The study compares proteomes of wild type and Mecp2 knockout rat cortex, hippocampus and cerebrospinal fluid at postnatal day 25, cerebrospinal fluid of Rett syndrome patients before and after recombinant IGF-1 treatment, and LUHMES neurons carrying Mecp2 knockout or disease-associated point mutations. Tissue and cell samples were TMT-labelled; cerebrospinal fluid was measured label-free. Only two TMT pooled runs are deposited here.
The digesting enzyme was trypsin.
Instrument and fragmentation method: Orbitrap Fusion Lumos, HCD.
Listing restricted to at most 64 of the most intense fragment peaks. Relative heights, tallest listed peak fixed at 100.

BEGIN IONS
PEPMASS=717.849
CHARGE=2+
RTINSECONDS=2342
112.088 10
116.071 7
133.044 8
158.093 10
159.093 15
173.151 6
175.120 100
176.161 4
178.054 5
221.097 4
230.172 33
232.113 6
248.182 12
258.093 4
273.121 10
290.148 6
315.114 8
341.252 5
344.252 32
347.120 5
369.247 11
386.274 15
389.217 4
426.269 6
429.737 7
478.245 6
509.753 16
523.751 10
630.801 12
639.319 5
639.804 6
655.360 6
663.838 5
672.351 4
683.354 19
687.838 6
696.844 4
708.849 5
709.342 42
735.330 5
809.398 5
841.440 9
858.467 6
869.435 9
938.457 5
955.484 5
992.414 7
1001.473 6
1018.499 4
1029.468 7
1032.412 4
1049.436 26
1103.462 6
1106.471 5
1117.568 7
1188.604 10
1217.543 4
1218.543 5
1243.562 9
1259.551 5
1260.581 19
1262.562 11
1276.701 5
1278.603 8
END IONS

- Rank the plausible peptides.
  {"(+229.16)-RGPC(+57.02)WC(+57.02)VDR": "very strong"}

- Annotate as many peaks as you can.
  175.120: y1
290.148: y2
389.217: y3
735.330: y5
992.414: y7
1049.436: y8
386.274: b1
523.751: b6++
1260.581: b8
630.801: b8++
158.093: y1-NH3
273.121: y2-NH3
1032.412: y8-NH3
426.269: b2-NH3
683.354: b4-NH3
869.435: b5-NH3
1029.468: b6-NH3
1243.562: b8-NH3
708.849: prec-H2O++
709.342: prec-NH3++
258.093: internal PC(+57.02)
315.114: internal GPC(+57.02)
347.120: internal C(+57.02)W
112.088: imm R-NH3
133.044: imm C(cam)
159.093: imm W
230.172: tag ion

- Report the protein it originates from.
  Insulin-like growth factor-binding protein 6 (IGFBP6, P24592, Homo sapiens), residues 209 to 217.